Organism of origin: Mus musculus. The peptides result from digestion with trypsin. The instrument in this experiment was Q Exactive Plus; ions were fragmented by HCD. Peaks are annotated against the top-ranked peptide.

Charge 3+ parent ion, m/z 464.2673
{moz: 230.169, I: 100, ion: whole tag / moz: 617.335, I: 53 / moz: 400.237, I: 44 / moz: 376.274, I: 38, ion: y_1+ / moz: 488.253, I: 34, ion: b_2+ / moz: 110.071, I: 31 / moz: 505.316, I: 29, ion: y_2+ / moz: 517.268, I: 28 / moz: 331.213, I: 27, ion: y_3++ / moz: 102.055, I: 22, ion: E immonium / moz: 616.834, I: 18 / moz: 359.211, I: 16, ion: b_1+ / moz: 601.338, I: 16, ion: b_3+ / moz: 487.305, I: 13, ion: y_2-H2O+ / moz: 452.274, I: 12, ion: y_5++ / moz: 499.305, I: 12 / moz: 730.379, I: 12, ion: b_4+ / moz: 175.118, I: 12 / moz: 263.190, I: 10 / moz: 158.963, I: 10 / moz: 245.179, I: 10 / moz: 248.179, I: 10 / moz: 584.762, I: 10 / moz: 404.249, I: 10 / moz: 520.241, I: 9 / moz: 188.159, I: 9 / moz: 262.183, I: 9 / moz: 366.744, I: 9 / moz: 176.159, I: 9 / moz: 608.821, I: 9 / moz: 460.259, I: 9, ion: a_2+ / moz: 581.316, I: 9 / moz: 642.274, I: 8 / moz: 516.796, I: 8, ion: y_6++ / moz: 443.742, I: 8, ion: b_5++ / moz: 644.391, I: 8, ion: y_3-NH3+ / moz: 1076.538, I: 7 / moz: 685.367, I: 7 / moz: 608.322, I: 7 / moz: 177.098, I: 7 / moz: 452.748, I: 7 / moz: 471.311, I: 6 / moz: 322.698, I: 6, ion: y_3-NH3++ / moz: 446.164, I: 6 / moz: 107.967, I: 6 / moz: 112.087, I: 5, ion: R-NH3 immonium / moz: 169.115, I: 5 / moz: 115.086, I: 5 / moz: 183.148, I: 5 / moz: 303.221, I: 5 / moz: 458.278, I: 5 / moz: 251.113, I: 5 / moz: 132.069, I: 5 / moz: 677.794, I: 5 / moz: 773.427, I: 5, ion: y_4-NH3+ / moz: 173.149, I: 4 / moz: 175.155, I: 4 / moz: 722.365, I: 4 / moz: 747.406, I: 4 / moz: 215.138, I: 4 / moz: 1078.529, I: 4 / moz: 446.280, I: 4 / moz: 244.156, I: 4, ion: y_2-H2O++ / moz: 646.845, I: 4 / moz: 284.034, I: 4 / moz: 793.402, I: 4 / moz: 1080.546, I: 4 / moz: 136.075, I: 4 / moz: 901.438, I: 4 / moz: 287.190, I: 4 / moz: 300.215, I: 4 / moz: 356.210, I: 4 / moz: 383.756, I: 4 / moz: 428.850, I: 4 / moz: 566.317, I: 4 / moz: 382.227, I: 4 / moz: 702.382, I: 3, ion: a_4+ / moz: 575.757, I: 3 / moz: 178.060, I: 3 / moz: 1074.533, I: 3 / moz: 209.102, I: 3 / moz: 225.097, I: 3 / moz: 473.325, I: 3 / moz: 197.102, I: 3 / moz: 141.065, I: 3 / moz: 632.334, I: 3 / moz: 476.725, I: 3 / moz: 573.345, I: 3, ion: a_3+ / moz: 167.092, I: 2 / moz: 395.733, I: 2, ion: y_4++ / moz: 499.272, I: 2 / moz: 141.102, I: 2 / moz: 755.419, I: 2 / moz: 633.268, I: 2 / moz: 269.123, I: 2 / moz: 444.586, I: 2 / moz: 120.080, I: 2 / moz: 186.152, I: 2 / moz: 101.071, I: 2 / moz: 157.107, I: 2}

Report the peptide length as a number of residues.
Residues: 7.

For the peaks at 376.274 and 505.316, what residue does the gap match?
A difference of 129.042 is observed; it matches glutamate (E), residue mass 129.043.

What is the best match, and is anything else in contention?
(tmt)-EELEREK(tmt)
Reliability: confident, 99%

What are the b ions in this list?
b1, b2, b3, b4 and b5.

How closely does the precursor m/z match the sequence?
The calculated m/z equals 464.2696; accordingly, the error equals -4.9 ppm.

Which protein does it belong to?
GTPase IMAP family member 4 (Gimap4, Q99JY3), residues 246 to 252 (shared; other genes: 1).